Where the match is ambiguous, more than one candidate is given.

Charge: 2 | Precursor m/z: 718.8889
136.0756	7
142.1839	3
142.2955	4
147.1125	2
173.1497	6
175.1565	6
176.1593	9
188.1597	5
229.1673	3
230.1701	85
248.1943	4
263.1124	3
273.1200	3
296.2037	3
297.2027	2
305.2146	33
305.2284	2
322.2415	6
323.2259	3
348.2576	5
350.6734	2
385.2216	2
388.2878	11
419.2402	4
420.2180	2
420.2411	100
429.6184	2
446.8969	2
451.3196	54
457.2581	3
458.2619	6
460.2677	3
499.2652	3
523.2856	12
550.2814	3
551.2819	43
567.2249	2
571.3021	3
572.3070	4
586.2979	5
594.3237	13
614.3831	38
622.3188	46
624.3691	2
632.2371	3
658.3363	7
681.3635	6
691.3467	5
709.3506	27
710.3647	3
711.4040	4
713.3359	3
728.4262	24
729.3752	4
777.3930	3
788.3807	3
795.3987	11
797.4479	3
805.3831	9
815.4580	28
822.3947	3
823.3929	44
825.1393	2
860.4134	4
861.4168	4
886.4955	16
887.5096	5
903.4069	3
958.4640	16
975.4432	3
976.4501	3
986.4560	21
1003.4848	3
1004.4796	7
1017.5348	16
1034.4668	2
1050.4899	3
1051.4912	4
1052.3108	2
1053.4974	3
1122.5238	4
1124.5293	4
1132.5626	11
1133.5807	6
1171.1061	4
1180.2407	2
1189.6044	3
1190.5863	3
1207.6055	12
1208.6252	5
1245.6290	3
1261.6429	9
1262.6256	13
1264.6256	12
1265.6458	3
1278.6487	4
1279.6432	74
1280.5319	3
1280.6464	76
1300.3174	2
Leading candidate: [TMTpro]-DMASNYK[TMTpro]
ID confidence: 0.99
Mods: a TMTpro tag on the N-terminus and a TMTpro tag on K7; Molecular formula: C50[13C]14H103N11[15N]4O19S; Matched intensity: 51%; Protein: Myoglobin (MB, P02144); Residues: 142-148; Species: Homo sapiens; Observed mass: 1435.763 Da; Stretches of unproven order: none
Fragment annotation:
- y1, 451.3196
- y2, 614.3831
- y3, 728.4262
- y4, 815.4580
- y5, 886.4955
- y6, 1017.5348
- b1, 420.2411
- b2, 551.2819
- b3, 622.3188
- b4, 709.3506
- b5, 823.3929
- b6, 986.4560
- y3-NH3, 711.4040
- y4-H2O, 797.4479
- b4-H2O, 691.3467
- b5-H2O, 805.3831
- a2, 523.2856
- a3, 594.3237
- a5, 795.3987
- a6, 958.4640
- internal-ASN, 273.1200
- Y immonium, 136.0756
- tag ion, 305.2146

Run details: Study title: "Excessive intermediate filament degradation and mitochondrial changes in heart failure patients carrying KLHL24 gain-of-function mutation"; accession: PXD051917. Sample: Homo sapiens. Enzymatic digestion was performed using trypsin. The mass spectrometer used was Orbitrap Exploris 480, with HCD as the fragmentation method.